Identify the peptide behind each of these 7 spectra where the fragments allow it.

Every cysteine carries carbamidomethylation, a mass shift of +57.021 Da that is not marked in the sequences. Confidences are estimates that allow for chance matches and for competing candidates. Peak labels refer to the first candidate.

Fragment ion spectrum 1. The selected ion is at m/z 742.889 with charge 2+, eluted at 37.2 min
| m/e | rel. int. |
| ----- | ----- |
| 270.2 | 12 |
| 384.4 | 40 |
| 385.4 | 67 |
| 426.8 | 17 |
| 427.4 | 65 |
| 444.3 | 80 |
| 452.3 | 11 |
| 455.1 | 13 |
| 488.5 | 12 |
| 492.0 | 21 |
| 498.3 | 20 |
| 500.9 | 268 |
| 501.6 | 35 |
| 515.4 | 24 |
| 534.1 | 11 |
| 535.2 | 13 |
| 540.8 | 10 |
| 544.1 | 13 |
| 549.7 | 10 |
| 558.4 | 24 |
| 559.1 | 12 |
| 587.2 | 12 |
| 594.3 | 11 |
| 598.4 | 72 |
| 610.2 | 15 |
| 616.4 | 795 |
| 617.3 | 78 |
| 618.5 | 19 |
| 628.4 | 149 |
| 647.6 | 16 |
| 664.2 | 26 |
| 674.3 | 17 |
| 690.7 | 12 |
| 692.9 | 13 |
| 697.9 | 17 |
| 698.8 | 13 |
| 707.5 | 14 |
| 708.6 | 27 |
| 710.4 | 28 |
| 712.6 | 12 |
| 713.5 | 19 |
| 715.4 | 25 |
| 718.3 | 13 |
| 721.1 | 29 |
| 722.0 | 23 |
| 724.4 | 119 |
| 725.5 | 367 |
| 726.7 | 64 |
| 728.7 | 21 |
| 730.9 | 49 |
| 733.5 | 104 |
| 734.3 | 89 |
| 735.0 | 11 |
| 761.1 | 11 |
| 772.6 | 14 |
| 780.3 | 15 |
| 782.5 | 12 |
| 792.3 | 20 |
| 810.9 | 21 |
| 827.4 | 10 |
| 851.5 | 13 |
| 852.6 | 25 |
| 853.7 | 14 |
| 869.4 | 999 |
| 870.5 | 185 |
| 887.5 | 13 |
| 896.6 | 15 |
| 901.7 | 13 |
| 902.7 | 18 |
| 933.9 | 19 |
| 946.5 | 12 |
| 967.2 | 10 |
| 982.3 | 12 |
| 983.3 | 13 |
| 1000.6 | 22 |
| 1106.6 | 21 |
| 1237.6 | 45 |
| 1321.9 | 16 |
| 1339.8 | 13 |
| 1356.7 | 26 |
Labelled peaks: {"y6": 616.4, "y9": 1000.6, "y9++": 500.9, "y10++": 558.4, "b7": 869.4, "b11": 1237.6, "b10-H2O": 1106.6, "precursor-H2O++": 733.5, "y6 iso1": 617.3}
Best match: (fo)-NLNDIRDPGTLTK
ID confidence: 0.90
Modified residues: formylation on the N-terminus; Matched intensity: 51%

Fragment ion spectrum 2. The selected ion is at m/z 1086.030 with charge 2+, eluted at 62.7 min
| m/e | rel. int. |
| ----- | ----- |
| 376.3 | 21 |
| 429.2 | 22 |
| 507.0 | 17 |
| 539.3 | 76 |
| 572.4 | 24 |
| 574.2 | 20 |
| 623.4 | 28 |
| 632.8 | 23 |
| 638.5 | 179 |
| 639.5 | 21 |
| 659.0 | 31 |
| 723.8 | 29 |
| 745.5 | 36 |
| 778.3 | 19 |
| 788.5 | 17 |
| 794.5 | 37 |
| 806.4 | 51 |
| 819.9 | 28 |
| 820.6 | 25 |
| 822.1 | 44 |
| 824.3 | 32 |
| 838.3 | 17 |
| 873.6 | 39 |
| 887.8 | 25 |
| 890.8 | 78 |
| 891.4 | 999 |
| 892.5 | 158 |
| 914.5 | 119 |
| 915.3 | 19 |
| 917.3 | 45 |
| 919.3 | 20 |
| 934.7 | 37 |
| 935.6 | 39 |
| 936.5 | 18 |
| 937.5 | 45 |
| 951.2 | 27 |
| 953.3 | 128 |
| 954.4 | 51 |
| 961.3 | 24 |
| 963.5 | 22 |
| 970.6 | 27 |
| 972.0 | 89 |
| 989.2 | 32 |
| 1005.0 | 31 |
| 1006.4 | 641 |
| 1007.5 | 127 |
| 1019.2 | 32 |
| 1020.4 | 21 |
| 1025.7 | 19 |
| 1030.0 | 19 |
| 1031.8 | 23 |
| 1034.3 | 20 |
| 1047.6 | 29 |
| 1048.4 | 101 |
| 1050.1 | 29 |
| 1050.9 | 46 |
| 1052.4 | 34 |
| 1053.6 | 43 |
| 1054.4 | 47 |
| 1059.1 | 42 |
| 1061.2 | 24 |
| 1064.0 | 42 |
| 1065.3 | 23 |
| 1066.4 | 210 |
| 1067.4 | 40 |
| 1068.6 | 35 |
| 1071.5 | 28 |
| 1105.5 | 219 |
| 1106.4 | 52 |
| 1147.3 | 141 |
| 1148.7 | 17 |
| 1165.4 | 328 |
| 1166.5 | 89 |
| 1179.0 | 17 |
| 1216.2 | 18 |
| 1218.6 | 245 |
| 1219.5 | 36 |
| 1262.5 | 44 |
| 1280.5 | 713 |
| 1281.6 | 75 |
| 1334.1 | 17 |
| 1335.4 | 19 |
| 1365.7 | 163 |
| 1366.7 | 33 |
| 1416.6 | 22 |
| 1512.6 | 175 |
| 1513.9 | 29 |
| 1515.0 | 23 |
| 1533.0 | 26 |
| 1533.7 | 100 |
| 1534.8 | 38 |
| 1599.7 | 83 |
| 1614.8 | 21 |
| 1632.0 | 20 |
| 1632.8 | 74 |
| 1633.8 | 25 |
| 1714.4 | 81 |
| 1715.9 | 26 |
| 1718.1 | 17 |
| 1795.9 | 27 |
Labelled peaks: {"y3": 376.3, "y4": 539.3, "y5": 638.5, "y7": 794.5, "y8": 891.4, "y9": 1006.4, "y10": 1105.5, "y11": 1218.6, "y12": 1365.7, "y13": 1512.6, "y14": 1599.7, "y16++": 914.5, "y17++": 972.0, "b7": 806.4, "b8": 953.3, "b9": 1066.4, "b10": 1165.4, "b11": 1280.5, "b14": 1533.7, "b15": 1632.8, "b16": 1795.9, "b9-H2O": 1048.4, "b11-H2O": 1262.5, "b13-H2O": 1416.6, "b15-H2O": 1614.8, "a4": 429.2, "y5 iso1": 639.5, "y8 iso1": 892.5, "b8 iso1": 954.4, "y9 iso1": 1007.5, "b9 iso1": 1067.4, "y10 iso1": 1106.4, "b10 iso1": 1166.5, "y11 iso1": 1219.5, "b11 iso1": 1281.6, "y12 iso1": 1366.7, "b14 iso1": 1534.8, "b15 iso1": 1633.8}
Best match: LDDLN(deam)SFFIVDPGVVYNDK
ID confidence: 0.98
Modified residues: deamidation on N5; Matched intensity: 75%

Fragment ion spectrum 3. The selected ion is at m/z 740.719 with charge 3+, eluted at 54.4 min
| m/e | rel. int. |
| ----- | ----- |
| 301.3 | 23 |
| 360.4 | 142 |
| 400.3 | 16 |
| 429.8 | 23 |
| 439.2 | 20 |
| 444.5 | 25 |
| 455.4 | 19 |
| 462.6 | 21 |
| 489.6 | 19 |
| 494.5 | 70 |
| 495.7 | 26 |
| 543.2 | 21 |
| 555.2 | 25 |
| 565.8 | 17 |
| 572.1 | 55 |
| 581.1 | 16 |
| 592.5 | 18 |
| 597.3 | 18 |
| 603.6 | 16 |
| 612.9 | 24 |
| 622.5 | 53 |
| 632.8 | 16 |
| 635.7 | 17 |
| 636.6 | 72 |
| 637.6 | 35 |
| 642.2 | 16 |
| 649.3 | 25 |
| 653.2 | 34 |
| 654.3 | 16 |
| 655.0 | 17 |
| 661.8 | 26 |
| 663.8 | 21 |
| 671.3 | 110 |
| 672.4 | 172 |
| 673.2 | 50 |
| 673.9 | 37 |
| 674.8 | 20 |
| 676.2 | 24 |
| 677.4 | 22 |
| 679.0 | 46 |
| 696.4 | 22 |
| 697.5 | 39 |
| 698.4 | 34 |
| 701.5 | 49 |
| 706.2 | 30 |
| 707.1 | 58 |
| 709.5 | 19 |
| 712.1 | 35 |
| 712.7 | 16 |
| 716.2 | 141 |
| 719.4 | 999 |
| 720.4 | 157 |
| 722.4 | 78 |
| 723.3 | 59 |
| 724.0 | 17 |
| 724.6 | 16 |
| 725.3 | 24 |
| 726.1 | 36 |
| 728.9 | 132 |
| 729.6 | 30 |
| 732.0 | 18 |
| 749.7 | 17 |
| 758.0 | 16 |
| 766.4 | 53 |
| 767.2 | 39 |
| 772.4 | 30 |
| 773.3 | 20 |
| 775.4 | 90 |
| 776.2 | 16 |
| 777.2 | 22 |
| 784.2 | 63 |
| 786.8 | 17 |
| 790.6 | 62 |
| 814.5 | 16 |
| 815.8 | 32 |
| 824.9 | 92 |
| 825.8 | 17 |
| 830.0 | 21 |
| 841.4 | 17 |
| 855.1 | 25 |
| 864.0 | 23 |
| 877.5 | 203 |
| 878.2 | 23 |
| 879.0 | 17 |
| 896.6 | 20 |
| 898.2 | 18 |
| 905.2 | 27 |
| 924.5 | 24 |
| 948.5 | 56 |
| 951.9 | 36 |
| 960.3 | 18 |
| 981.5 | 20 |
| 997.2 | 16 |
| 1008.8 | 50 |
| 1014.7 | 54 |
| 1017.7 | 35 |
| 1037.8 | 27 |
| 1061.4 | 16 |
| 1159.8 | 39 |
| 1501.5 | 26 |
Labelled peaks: {"y6": 622.5, "y7": 719.4, "y7++": 360.4, "y8": 790.6, "y9": 877.5, "y10": 948.5, "y13++": 661.8, "y15++": 775.4, "y16++": 824.9, "b3": 301.3, "b6": 572.1, "b7": 671.3, "b11": 1159.8, "b13++": 672.4, "b14++": 716.2, "b18++": 864.0, "y7-H2O": 701.5, "y7 iso1": 720.4}
Best match: SVNN(deam)GVVINFNLASAPGAATFR
ID confidence: 0.90
Competing matches: SVN(deam)NGVVINFNLASAPGAATFR (0.05)
These differ only in where the modification sits.
Modified residues: deamidation on N4; Matched intensity: 51%

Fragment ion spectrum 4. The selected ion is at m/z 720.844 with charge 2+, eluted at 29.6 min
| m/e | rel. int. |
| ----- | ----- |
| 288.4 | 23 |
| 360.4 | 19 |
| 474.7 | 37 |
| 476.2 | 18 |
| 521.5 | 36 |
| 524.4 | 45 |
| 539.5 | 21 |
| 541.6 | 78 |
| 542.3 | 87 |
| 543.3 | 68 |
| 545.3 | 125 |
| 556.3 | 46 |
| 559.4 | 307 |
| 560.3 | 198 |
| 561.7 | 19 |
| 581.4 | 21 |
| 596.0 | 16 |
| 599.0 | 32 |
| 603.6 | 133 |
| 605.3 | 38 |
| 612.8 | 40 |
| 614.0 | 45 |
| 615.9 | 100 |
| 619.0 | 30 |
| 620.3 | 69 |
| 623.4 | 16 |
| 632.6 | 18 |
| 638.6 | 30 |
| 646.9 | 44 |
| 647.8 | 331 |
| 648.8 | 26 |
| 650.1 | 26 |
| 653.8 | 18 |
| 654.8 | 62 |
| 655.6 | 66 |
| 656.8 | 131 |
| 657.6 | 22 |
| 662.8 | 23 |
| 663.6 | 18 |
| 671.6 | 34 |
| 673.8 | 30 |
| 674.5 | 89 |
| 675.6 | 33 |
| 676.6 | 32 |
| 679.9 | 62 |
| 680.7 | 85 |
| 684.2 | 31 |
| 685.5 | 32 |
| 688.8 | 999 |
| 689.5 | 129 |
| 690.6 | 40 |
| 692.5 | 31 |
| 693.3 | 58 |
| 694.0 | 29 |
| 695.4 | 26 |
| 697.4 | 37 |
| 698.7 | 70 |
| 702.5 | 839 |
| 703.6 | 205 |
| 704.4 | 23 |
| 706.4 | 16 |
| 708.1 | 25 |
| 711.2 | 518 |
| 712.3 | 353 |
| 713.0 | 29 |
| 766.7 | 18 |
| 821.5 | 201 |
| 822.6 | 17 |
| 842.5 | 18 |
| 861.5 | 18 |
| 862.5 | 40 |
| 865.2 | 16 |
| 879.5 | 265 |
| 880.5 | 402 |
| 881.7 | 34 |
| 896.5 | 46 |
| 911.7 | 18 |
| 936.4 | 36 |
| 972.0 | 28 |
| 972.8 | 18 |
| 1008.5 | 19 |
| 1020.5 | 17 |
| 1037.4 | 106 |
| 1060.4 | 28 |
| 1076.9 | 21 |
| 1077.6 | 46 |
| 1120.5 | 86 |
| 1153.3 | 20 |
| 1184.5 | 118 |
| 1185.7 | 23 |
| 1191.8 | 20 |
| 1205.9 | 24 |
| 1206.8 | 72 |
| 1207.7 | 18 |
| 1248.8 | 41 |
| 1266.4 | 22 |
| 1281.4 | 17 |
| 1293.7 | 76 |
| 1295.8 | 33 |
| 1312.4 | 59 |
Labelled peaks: {"y4": 545.3, "y5": 674.5, "y6": 821.5, "y7": 936.4, "y8": 1037.4, "y9": 1184.5, "y10++": 656.8, "b5": 620.3, "b7": 896.5, "b10": 1266.4, "y10-H2O++": 647.8, "b7-NH3": 879.5, "y5 iso1": 675.6, "y6 iso1": 822.6, "y9 iso1": 1185.7}
Best match: KQM(ox)TDFENE(me)LR
ID confidence: 0.85
Competing matches: something unlisted (0.15)
Modified residues: oxidation on M3 and methylation on E9; Matched intensity: 19%

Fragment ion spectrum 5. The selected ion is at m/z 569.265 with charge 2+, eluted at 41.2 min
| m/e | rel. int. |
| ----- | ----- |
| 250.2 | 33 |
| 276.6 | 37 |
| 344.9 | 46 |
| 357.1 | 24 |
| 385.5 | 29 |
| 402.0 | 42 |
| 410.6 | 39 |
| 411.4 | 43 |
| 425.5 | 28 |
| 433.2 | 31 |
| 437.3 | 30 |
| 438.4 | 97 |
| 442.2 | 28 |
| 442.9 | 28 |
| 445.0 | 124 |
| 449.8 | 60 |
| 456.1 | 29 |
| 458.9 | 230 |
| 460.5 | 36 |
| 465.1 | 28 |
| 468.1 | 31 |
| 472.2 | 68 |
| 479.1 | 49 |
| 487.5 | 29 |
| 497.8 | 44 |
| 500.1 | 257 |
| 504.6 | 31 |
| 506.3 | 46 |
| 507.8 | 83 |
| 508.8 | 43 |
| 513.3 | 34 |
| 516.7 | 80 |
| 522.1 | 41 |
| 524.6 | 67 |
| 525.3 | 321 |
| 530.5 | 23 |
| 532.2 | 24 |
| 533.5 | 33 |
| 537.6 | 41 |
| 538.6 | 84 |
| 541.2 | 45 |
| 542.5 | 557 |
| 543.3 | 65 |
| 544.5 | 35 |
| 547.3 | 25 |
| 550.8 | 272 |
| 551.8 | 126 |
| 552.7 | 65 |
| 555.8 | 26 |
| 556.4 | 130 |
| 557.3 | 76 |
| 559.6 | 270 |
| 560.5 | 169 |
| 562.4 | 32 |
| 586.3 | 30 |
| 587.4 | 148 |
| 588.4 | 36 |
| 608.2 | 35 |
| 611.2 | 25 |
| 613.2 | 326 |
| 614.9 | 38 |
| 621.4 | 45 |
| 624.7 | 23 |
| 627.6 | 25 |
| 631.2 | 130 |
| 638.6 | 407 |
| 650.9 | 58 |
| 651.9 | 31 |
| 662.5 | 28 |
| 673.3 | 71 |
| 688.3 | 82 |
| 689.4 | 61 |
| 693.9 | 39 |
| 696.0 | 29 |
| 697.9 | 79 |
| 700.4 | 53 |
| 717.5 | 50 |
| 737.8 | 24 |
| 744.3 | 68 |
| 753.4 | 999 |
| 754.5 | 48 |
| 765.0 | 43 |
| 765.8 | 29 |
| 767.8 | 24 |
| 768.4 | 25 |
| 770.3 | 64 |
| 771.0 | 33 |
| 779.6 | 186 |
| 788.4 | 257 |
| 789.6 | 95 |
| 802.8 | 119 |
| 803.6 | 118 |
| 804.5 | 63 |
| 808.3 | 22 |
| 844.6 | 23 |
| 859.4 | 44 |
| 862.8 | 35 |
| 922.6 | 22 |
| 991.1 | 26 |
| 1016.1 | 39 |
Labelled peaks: no assignments
Best match: unassigned

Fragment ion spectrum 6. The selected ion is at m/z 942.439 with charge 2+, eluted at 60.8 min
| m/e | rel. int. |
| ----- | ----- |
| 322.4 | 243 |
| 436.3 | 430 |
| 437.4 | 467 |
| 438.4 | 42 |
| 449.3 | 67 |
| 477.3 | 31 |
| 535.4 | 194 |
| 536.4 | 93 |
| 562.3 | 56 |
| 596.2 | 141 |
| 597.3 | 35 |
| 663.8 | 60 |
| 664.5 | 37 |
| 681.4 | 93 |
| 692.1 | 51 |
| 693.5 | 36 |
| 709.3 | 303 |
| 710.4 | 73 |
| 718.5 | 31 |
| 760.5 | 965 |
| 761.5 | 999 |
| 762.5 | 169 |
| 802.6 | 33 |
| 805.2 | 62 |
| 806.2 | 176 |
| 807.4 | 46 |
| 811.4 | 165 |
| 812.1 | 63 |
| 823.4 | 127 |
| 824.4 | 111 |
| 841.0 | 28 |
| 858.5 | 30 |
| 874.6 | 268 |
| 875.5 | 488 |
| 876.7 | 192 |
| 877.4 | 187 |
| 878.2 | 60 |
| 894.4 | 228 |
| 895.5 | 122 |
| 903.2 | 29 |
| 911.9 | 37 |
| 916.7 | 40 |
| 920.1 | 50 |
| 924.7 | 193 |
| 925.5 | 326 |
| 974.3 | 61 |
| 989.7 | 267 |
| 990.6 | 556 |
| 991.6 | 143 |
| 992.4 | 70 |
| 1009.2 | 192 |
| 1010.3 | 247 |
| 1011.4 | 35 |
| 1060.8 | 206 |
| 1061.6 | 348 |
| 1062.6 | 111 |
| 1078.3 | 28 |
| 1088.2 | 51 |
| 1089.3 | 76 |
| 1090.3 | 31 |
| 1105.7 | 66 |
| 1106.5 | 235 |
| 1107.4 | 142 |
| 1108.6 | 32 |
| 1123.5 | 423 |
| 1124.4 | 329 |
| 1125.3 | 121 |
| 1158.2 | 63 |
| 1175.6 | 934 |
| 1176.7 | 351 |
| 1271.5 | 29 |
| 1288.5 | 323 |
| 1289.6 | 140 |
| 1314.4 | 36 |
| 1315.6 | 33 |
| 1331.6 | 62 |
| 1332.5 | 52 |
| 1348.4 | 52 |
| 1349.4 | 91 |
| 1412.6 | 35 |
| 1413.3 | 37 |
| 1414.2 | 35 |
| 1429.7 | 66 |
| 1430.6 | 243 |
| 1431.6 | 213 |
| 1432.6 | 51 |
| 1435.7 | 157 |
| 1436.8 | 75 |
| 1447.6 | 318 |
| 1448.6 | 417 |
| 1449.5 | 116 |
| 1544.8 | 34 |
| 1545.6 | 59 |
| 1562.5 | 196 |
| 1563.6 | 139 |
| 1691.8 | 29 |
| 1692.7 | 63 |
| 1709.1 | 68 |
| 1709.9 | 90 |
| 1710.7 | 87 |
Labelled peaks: {"y2": 322.4, "y3": 436.3, "y4": 535.4, "y5": 664.5, "y6": 761.5, "y7": 875.5, "y8": 990.6, "y9": 1061.6, "y10": 1175.6, "y11": 1288.5, "y12": 1435.7, "y12++": 718.5, "y13++": 811.4, "b3": 449.3, "b4": 596.2, "b5": 709.3, "b6": 823.4, "b7": 894.4, "b9": 1123.5, "b11": 1349.4, "b12": 1448.6, "b13": 1562.5, "b14": 1709.9, "y7-NH3": 858.5, "b6-NH3": 806.2, "b9-H2O": 1105.7, "b9-NH3": 1106.5, "b11-H2O": 1331.6, "b12-H2O": 1430.6, "b13-H2O": 1544.8, "b13-NH3": 1545.6, "b14-H2O": 1691.8, "b14-NH3": 1692.7, "a5": 681.4, "y4 iso1": 536.4, "b4 iso1": 597.3, "b5 iso1": 710.4, "y6 iso1": 762.5, "b6-NH3 iso1": 807.4, "y7 iso1": 876.7, "b7 iso1": 895.5, "y9 iso1": 1062.6, "b9-NH3 iso1": 1107.4, "b9 iso1": 1124.4, "y10 iso1": 1176.7, "y11 iso1": 1289.6, "b12-H2O iso1": 1431.6, "y12 iso1": 1436.8, "b12 iso1": 1449.5, "b13 iso1": 1563.6}
Best match: FDWFLNADNPQ(deam)VNFR
ID confidence: 0.70
Competing matches: FDWFLNADNPQVN(deam)FR (0.15); FDWFLNADN(deam)PQVNFR (0.15)
These differ only in where the modification sits.

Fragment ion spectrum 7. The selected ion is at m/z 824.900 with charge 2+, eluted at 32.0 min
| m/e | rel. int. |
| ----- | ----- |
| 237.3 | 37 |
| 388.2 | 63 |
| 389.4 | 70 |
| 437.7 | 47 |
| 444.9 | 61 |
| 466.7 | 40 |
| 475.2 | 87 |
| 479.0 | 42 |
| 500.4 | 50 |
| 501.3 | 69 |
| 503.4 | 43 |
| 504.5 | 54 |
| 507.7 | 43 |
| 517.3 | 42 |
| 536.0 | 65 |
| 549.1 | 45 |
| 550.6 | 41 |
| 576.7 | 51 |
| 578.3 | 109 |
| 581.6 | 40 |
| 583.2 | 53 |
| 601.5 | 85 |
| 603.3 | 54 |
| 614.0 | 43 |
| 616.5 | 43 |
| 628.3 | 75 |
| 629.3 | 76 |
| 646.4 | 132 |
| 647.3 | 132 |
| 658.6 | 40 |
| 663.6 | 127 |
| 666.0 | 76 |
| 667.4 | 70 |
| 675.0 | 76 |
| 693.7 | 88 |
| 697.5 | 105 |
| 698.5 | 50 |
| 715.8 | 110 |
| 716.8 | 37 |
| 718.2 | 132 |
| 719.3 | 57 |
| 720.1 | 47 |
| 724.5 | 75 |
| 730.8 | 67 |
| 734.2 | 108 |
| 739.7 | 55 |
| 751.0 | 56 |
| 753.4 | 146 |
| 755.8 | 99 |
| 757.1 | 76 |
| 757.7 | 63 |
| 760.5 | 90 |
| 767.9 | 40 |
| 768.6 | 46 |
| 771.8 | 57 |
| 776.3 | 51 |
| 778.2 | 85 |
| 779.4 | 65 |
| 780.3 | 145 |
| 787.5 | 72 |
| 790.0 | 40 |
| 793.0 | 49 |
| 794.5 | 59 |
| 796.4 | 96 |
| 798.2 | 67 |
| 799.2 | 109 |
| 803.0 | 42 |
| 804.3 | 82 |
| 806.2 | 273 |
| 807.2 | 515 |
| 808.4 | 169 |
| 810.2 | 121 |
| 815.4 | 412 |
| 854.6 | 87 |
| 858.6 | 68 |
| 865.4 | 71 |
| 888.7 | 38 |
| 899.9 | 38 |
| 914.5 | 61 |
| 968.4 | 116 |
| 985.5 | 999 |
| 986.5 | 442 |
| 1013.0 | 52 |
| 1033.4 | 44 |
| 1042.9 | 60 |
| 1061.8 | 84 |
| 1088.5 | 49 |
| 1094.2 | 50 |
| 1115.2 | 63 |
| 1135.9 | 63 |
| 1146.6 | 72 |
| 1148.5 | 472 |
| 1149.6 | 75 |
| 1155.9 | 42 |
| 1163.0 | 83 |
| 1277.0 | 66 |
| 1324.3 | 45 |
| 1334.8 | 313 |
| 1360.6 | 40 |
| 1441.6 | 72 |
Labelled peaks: {"y4": 503.4, "y5": 616.5, "y7": 787.5, "y9": 985.5, "y10": 1148.5, "y12": 1334.8, "b5": 501.3, "b10": 1033.4, "b11": 1146.6, "y9-NH3": 968.4, "b6-H2O": 646.4, "precursor-H2O++": 815.4, "y9 iso1": 986.5, "y10 iso1": 1149.6}
Best match: NSIGQ(deam)YPTGNINVDR
ID confidence: 0.90
Modified residues: deamidation on Q5; Matched intensity: 33%

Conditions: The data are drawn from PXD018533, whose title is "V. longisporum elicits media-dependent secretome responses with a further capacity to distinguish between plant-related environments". Origin (species): Verticillium longisporum. Sample conditions: strain: Vl43; material: culture supernatant (exoproteome); medium: simulated xylem medium; time: 4 days in test medium after 4 days pre-culture. Proteolysis: trypsin. Precursors were fragmented using CID; instrument: LTQ Orbitrap Velos. The fragment scans are low resolution (about ±0.5 m/z).